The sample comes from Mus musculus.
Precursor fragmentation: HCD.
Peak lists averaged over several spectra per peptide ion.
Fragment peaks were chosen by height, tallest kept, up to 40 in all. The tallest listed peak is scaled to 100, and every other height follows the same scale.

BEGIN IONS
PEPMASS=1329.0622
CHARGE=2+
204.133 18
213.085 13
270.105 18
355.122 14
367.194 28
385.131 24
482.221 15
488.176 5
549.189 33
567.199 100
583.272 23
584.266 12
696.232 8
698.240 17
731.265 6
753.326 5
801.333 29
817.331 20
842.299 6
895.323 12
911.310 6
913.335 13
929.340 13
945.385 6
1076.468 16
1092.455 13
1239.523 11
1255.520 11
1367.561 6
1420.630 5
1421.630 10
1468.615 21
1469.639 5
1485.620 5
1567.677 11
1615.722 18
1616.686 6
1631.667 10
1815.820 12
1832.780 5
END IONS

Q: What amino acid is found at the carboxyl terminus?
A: The residue is lysine (K).

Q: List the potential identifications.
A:
- Q[Gln->pyro-Glu]ADGPDM[Oxidation]QSLFTQYFQSMTDYGK, probability 99%

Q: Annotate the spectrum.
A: b6 (567.199), b6-H2O (549.189), y7 (801.333), y3 (367.194), internal DGPD (385.131), y5 (583.272), y12 (1468.615), y13 (1615.722), y2 (204.133), a3 (270.105), y9 (1076.468), y4 (482.221), b4 (355.122), internal PD (213.085), b9 (929.340), y15 (1815.820), y5 M+1 (584.266), y10 (1239.523), b7-H2O (696.232), b9-H2O (911.310), y11 (1367.561), b8 (842.299), internal PDM[Oxidation]Q (488.176), y12 M+1 (1469.639)

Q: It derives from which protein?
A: Apolipoprotein A-II (Apoa2, P09813), residues 24 to 46.

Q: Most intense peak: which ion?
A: m/z: 567.199 | Ion: b6 | Description: the first 6 residues (QADGPD), charge 1+

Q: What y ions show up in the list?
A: y2, y3, y4, y5, y7, y9, y10, y11, y12, y13 and y15.

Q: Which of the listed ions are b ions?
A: b4, b6, b8 and b9.